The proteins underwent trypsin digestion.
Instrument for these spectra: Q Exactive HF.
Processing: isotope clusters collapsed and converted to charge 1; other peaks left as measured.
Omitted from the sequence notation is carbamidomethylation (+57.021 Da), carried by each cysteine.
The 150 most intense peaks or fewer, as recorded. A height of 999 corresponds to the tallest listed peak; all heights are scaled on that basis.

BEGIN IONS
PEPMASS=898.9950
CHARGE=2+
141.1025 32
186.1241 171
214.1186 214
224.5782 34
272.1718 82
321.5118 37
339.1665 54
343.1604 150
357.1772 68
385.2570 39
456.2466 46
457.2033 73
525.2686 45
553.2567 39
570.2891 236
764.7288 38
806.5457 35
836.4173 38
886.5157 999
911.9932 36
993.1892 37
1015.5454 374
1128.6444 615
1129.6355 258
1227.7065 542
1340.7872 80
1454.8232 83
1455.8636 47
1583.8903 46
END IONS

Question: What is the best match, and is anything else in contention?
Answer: NVENLVLEPQYILPR (99%)

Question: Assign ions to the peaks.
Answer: [(272.1718, "y2"), (385.2570, "y3"), (886.5157, "y7"), (1015.5454, "y8"), (1128.6444, "y9"), (1227.7065, "y10"), (1340.7872, "y11"), (1454.8232, "y12"), (1583.8903, "y13"), (214.1186, "b2"), (343.1604, "b3"), (457.2033, "b4"), (570.2891, "b5"), (553.2567, "b5-17"), (186.1241, "a2"), (339.1665, "int(ENL-18)"), (357.1772, "int(ENL)"), (456.2466, "int(VENL)")]

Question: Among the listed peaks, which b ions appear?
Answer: b2, b3, b4 and b5.

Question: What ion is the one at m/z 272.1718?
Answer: Ion: y2. m/z: 272.1718. Corresponds to the last 2 residues (PR), charge 1+.

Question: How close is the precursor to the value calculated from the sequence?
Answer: The theoretical value, m/z 898.9989, yields a relative error of -4.3 ppm.

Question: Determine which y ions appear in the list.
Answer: y2, y3, y7, y8, y9, y10, y11, y12 and y13.